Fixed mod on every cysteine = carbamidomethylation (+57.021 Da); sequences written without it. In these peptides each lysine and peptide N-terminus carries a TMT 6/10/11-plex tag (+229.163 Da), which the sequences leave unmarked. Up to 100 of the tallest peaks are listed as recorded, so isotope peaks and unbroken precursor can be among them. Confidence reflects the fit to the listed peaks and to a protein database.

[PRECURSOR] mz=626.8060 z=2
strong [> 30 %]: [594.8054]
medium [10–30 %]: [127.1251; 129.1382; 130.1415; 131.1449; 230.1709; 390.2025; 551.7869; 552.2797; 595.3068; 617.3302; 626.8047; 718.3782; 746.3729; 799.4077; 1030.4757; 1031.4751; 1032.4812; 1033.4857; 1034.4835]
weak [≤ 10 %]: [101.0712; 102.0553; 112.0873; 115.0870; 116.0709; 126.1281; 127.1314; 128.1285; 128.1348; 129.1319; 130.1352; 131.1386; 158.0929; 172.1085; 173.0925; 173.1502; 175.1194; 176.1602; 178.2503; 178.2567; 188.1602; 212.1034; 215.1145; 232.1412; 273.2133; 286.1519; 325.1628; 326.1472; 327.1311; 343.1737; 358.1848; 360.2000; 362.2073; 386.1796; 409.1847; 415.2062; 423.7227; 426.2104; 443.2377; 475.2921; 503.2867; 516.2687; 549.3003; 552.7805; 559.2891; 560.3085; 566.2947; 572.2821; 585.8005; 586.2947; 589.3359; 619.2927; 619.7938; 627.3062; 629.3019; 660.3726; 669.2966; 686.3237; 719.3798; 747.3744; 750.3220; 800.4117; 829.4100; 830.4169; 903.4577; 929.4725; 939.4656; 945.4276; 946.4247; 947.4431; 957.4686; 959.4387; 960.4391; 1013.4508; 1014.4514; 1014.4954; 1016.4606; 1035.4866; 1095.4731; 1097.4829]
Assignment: CLGGEM(ox)QGR, very high, 99%
Mods: oxidation on M6; Formula: C46[13C]4H86N15[15N]O17S2; Precursor error: +5.7 ppm; Explained intensity: 68%; Protein match: Fructose-1,6-bisphosphatase (Dhaf_4837, B8FZ80); Location: 229-237; Protein's organism: Desulfitobacterium hafniense; Order not shown by the fragments: none
Marked peaks: 101.0712 = imm(Q) | 102.0553 = imm(E) | 112.0873 = imm(R-NH3) | 126.1281 = reporter | 127.1251 = reporter | 127.1314 = reporter | 128.1285 = reporter | 128.1348 = reporter | 129.1319 = reporter | 129.1382 = reporter | 130.1352 = reporter | 130.1415 = reporter | 131.1386 = reporter | 131.1449 = reporter | 158.0929 = y1-NH3+ | 175.1194 = y1+ | 215.1145 = y2-NH3+ | 230.1709 = tag ion | 232.1412 = y2+ | 343.1737 = y3-NH3+ | 360.2000 = y3+ | 362.2073 = a1+ | 390.2025 = b1+ | 443.2377 = y4-CH4SO+ | 475.2921 = a2+ | 503.2867 = b2+ | 560.3085 = b3+ | 572.2821 = y5-CH4SO+ | 589.3359 = a4+ | 594.8054 = prec-CH4SO++ | 595.3068 = prec-CH4SO++ 13C | 617.3302 = b4+ | 626.8047 = prec++ | 627.3062 = prec++ 13C | 629.3019 = y6-CH4SO+ | 686.3237 = y7-CH4SO+ | 718.3782 = a5+ | 719.3798 = a5+ 13C | 746.3729 = b5+ | 747.3744 = b5+ 13C | 750.3220 = y7+ | 799.4077 = y8-CH4SO+ | 800.4117 = y8-CH4SO+ 13C | 829.4100 = b6-CH4SO+ | 830.4169 = b6-CH4SO+ 13C | 957.4686 = b7-CH4SO+ | 1014.4954 = b8-CH4SO+

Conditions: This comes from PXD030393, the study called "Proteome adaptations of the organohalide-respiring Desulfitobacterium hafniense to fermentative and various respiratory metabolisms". The sample material stems from Desulfitobacterium hafniense DCB-2. Enzymatic digestion was performed using trypsin. The instrument in this experiment was Orbitrap Fusion Lumos; ions were fragmented by HCD.